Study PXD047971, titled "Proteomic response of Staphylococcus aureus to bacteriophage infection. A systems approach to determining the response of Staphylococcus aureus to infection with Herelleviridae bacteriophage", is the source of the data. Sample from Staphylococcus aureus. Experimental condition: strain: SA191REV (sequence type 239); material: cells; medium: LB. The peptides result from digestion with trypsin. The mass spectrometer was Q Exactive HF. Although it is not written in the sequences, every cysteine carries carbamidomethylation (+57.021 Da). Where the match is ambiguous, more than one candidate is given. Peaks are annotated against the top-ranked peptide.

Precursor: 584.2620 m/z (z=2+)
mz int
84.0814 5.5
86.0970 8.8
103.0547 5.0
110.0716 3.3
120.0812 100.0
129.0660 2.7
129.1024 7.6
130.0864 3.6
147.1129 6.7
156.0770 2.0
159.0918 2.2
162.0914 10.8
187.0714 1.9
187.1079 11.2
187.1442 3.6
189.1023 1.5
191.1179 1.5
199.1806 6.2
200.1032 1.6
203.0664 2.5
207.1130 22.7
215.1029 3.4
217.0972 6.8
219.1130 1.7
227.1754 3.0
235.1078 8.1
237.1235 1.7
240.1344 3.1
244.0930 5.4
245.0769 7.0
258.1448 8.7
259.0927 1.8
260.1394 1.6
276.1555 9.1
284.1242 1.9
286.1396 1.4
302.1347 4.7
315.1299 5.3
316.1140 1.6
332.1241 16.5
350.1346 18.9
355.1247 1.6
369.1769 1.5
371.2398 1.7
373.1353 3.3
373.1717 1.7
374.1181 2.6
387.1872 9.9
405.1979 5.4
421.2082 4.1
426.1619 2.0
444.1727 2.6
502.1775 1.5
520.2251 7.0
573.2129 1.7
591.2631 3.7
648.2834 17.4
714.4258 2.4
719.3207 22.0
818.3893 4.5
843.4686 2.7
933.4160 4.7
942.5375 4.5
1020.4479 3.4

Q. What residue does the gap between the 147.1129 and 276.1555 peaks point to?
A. Observed 129.0426, residue mass 129.0426, matched to glutamate (E).

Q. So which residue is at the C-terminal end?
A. Lysine (K)

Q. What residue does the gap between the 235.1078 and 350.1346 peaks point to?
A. The difference is 115.0268, which corresponds to aspartate (D), residue mass 115.0269.

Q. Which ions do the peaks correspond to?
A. 120.08 (imm F), 207.11 (a2), 719.32 (y7), 350.13 (b3), 648.28 (y6), 332.12 (b3-18), 187.11 (internal DV-28), 387.19 (y3-18), 276.16 (y2), 258.14 (y2-18), 235.11 (b2), 129.10 (y1-18), 245.08 (internal DE), 520.23 (y4), 217.10 (b2-18), 147.11 (y1), 84.08 (imm K-17), 405.20 (y3), 244.09 (internal GAD), 315.13 (internal AGAD), 933.42 (y9), 302.13 (internal SDV), 818.39 (y8), 591.26 (y5), 130.09 (y1-17), 215.10 (internal DV), 1020.45 (y10), 373.14 (internal GADE), 129.07 (internal AG), 374.12 (internal DEE), 203.07 (internal SD), 187.07 (internal AD), 284.12 (internal SDV-18), 259.09 (internal EE), 373.17 (internal SDVA), 316.11 (internal ADE), 200.10 (internal AGA), 286.14 (internal DVA)

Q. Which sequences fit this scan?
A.
1. FSDVAGADEEK | 0.99

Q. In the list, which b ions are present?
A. b2 and b3.

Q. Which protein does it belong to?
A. ATP-dependent zinc metalloprotease FtsH (ftsH, A0A0E7WS66), residues 164 to 174 (not unique: other genes encoding it, 1).

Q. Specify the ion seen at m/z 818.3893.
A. That's y8 at m/z 818.3893, in other words the last 8 residues (VAGADEEK), charge 1+.

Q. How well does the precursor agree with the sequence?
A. The calculated m/z comes out at 584.2619, for an error of +0.3 ppm.